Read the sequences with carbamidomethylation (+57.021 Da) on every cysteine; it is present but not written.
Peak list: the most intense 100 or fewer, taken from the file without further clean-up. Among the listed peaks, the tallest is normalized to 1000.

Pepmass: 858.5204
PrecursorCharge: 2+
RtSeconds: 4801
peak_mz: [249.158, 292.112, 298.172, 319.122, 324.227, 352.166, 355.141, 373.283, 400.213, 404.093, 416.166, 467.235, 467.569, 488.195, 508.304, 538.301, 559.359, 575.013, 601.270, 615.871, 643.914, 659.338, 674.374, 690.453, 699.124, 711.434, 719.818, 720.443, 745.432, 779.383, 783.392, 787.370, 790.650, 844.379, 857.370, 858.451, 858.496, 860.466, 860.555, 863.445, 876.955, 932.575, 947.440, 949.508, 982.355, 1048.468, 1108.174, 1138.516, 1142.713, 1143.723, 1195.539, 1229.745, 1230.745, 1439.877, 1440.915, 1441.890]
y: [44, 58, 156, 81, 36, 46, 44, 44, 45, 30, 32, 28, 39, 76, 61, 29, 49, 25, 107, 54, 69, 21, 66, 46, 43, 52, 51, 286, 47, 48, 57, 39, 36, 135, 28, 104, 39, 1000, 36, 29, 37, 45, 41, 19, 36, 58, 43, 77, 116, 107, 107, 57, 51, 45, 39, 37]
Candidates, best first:
- YIPLSPILEGFIILK [90%]
Molecular formula: C86H138N16O20; Theoretical neutral mass: 1715.0273 Da; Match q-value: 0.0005; From protein: 26S proteasome non-ATPase regulatory subunit 2 homolog A (RPN1A, Q9SIV2); Organism: Arabidopsis thaliana; Measured neutral mass: 1715.026 Da
Fragment ions: 249.158 = a2+, 373.283 = y3+, 690.453 = y6+, 711.434 = y13-H2O++, 720.443 = y13++, 932.575 = y8+, 1142.713 = y10+, 1143.723 = y10+ isotope, 1229.745 = y11+, 1230.745 = y11+ isotope, 1439.877 = y13+

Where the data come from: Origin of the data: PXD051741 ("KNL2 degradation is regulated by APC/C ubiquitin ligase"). Sample source (organism): Arabidopsis thaliana. Sample conditions: extract: IgG bead affinity purification, in-gel tryptic digest. Proteolytic enzyme: trypsin. Instrument | maXis.